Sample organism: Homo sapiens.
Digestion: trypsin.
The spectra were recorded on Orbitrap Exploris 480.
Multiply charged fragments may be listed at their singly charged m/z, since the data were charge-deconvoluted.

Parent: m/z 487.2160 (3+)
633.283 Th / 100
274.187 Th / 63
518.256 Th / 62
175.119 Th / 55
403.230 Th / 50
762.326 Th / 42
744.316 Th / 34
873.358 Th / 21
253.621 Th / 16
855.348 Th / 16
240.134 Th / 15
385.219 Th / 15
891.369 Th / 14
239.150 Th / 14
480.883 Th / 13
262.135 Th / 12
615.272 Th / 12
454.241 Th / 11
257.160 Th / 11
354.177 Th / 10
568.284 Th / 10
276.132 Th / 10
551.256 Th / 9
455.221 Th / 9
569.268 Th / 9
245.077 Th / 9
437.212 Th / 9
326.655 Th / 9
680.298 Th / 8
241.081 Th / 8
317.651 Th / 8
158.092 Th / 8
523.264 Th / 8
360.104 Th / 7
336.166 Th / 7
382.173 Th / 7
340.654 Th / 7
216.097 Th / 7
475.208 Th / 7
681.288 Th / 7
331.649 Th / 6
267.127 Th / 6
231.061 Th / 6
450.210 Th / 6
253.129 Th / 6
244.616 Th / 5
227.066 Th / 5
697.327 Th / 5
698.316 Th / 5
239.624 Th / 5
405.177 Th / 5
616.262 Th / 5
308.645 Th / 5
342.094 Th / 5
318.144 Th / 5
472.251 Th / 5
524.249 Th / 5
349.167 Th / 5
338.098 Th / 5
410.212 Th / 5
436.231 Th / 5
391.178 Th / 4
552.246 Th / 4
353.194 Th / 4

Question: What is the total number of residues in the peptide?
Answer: Its length is 12 residues.

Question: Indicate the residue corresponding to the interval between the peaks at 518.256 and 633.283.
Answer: They sit 115.027 apart, and that matches aspartate (D) (residue mass 115.027).

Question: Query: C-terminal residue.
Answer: Residue: arginine (R).

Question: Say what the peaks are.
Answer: y1 +R = 175.12, y2 +V = 274.19, y3 +E = 403.23, y4 +D = 518.26, y5 +D = 633.28, y6 +E = 762.33, y7 +E = 891.37, b2 +(-17.03)-QK = 240.13, b3 +N = 354.18, b4 +T = 455.22, b5 +N = 569.27, b6 +E = 698.32, y1-NH3 = 158.09, y2-NH3 = 257.16, y3-H2O = 385.22, y5-H2O = 615.27, y5-NH3 = 616.26, y6-H2O = 744.32, y7-H2O = 873.36, b3-H2O = 336.17, b4-H2O = 437.21, b5-H2O = 551.26, b5-NH3 = 552.25, b5-H2O^2+ = 276.13, b6-H2O = 680.30, b6-NH3 = 681.29, b6-H2O^2+ = 340.65, b7-H2O^2+ = 405.18, internal-NT = 216.10, internal-ED-H2O = 227.07, internal-DD = 231.06, internal-ED = 245.08, internal-EDD-H2O = 342.09, internal-EDD = 360.10

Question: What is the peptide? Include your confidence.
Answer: (-17.03)-QKNTNEEDDEVR [99%]